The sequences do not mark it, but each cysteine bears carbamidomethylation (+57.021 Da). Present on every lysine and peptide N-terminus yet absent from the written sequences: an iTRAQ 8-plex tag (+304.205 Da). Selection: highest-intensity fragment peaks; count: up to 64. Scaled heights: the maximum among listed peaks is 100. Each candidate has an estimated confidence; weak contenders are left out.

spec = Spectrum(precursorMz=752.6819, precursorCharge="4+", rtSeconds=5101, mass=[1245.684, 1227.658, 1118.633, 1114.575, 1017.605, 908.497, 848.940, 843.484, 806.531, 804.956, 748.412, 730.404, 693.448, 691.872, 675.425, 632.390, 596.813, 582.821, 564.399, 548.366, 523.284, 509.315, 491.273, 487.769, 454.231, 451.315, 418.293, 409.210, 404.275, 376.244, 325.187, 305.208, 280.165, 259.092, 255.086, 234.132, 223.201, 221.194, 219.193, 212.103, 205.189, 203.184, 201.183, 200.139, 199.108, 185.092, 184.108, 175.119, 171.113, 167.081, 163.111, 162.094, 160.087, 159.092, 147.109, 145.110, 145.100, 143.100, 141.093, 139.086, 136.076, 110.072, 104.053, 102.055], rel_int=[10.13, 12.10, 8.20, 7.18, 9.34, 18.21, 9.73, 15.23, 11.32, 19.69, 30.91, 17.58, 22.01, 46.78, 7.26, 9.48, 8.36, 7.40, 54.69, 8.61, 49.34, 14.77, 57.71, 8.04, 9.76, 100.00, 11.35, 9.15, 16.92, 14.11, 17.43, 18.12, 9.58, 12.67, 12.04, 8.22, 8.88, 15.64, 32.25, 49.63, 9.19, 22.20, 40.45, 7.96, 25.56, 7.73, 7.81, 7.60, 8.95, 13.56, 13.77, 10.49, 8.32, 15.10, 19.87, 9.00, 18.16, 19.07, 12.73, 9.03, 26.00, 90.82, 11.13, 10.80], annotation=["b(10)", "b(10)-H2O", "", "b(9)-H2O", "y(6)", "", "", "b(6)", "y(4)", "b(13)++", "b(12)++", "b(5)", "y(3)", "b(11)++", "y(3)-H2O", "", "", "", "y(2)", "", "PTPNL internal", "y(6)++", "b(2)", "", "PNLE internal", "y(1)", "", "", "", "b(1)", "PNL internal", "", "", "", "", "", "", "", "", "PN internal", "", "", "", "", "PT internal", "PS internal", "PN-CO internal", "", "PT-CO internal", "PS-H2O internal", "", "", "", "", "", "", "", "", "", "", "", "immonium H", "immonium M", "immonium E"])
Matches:
1) ADPAALMASLHLLPSPTPNLEIK (near certain, 99%)
Precursor mass error: -1.7 ppm
Matched intensity: 61%
Backbone bonds with an ion: 13 of 22
From protein: Retinal dehydrogenase 2 (ALDH1A2, O94788)
Location: 14-36
Organism: Homo sapiens
Observed mass: 3006.698 Da
Residues whose order the peaks leave open: P3-A5, M7-L10, P14-T17, P18-N19

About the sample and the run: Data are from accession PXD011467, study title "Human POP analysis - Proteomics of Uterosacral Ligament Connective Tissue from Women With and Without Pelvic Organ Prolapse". organism=Homo sapiens. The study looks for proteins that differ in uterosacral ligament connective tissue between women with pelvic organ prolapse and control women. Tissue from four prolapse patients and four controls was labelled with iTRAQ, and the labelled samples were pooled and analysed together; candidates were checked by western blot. The peptides result from digestion with trypsin. The mass spectrometer used for acquisition was Q Exactive.